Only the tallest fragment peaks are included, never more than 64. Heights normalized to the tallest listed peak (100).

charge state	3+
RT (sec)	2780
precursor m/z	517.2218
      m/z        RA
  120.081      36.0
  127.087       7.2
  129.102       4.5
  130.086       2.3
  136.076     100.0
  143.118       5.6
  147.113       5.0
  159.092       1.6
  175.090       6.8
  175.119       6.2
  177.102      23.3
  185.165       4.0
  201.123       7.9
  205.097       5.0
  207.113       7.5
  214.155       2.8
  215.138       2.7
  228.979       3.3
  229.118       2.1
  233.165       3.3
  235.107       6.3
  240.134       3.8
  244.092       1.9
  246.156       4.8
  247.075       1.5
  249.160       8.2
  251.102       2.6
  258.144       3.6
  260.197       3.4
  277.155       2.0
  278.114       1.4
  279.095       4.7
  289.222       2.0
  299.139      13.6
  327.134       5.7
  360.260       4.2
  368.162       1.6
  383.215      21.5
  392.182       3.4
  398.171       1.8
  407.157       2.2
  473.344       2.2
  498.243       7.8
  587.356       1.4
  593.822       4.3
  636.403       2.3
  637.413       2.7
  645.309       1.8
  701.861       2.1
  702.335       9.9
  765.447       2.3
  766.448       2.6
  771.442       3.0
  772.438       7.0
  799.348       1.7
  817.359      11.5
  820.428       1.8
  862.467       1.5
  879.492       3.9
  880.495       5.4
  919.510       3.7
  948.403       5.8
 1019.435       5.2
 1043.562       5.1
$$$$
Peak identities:
imm F	120.08
imm Y	136.08
y1	175.12
a2	177.10
b2	205.10
internal YA-CO	207.11
internal YA	235.11
y2	246.16
internal MD	247.08
internal YY-CO	299.14
internal YY	327.13
b3	368.16
y3	383.22
internal YYA	398.17
y4	498.24
y5	645.31
y6	702.34
y7-H2O	799.35
y7	817.36
y8	948.40
y9	1019.44
Peptide: GFYYAMDGFN[+0.9840]HAR - 0.99
Modifications: deamidation on N10
Mass error: -1.3 ppm
Explained intensity: 64%
Backbone bonds with an ion: 11 of 12
Neutral mass: 1548.644 Da
Order not shown by the fragments: G1-F2

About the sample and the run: Conditions of this sample: organism: Metallosphaera javensis; material: whole cells; treatment: none (host monoculture). The digesting enzyme was trypsin. Measured on Orbitrap Exploris 480 (HCD).